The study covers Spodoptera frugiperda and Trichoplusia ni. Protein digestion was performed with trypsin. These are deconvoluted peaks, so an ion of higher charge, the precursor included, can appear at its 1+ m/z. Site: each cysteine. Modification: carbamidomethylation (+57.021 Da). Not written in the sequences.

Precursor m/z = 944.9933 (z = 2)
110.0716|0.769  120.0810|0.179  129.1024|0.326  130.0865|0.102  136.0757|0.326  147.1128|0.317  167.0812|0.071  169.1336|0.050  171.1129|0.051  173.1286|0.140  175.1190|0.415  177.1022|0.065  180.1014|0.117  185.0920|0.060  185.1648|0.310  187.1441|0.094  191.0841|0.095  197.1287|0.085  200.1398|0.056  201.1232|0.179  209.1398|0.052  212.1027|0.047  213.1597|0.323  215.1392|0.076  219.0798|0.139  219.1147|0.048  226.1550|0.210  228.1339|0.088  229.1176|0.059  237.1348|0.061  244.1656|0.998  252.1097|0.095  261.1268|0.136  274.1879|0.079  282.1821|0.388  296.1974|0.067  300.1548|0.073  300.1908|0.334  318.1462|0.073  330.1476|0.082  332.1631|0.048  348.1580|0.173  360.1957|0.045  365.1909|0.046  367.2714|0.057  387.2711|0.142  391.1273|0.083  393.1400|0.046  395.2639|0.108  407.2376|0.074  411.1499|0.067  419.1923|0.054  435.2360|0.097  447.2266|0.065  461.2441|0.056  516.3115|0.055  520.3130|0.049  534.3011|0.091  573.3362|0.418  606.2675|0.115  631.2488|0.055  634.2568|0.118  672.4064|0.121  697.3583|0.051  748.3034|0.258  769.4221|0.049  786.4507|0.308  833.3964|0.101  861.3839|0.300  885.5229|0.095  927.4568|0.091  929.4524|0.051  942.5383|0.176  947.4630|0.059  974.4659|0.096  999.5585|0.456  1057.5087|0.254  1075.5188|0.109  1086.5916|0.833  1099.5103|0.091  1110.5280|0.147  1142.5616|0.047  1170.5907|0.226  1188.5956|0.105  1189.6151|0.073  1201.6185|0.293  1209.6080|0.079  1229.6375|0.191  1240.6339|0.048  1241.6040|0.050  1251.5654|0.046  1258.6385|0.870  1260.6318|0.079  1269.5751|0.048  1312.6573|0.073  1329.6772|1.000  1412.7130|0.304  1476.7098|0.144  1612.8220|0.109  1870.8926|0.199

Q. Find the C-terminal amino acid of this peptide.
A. Arginine, i.e. R.

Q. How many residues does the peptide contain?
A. It contains 19 residues.

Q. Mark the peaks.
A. 175.1190: y1, 274.1879: y2, 387.2711: y3, 516.3115: y4, 573.3362: y5, 672.4064: y6, 786.4507: y7, 885.5229: y8, 942.5383: y9, 999.5585: y10, 1086.5916: y11, 1201.6185: y12, 1258.6385: y13, 1329.6772: y14, 201.1232: b2, 461.2441: b4, 769.4221: y7-NH3, 1240.6339: y13-H2O, 1241.6040: y13-NH3, 1312.6573: y14-NH3, 296.1974: b3-H2O, 173.1286: a2, 228.1339: internal-VAG, 300.1548: internal-GEL, 318.1462: internal-M[+15.9949]VA, 330.1476: internal-SLM[+15.9949]-H2O, 348.1580: internal-SLM[+15.9949], 360.1957: internal-LM[+15.9949]V, 447.2266: internal-SLM[+15.9949]V

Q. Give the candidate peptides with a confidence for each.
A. LSLM[+15.9949]VAGDSGGVNVGELVR
Posterior probability: 99%

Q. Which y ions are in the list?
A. y1, y2, y3, y4, y5, y6, y7, y8, y9, y10, y11, y12, y13 and y14.

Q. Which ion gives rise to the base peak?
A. m/z 1329.6772 is identified as y14, representing the last 14 residues (AGDSGGVNVGELVR), charge 1+.

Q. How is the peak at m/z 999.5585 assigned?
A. m/z 999.5585, ion y10, the last 10 residues (GGVNVGELVR), charge 1+.